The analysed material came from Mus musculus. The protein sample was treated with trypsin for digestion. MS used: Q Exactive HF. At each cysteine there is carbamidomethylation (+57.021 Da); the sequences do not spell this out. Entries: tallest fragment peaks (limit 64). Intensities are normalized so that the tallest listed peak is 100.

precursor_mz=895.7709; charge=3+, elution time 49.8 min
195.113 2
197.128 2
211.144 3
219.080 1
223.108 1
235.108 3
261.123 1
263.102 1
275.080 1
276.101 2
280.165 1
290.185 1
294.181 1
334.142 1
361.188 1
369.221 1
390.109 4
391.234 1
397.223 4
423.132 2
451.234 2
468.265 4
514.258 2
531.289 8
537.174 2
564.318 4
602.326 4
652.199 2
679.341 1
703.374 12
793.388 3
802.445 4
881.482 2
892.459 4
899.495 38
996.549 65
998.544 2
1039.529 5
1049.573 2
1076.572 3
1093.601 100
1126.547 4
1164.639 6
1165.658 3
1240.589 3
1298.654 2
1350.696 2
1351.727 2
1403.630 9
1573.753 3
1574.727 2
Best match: DFCNDLSTTAPLWAPPPVTAPGTTR
Posterior probability: 0.99
Competing matches: nothing close
PTMs: only the fixed ones | Precursor mass error: +0.2 ppm | Bond coverage: 12 of 24 | Stretches of unproven order: D1-F2, L6-W13, P21-R25
Peaks accounted for: 531.289 y5; 602.326 y6; 703.374 y7; 802.445 y8; 899.495 y9; 996.549 y10; 1093.601 y11; 1164.639 y12; 263.102 b2; 423.132 b3; 537.174 b4; 652.199 b5; 514.258 y5-NH3; 881.482 y9-H2O; 1076.572 y11-NH3; 235.108 a2; 195.113 internal PP; 197.128 internal PV; 211.144 internal PL; 275.080 internal CN; 294.181 internal PPV; 390.109 internal CND; 391.234 internal PPPV; 397.223 internal PLW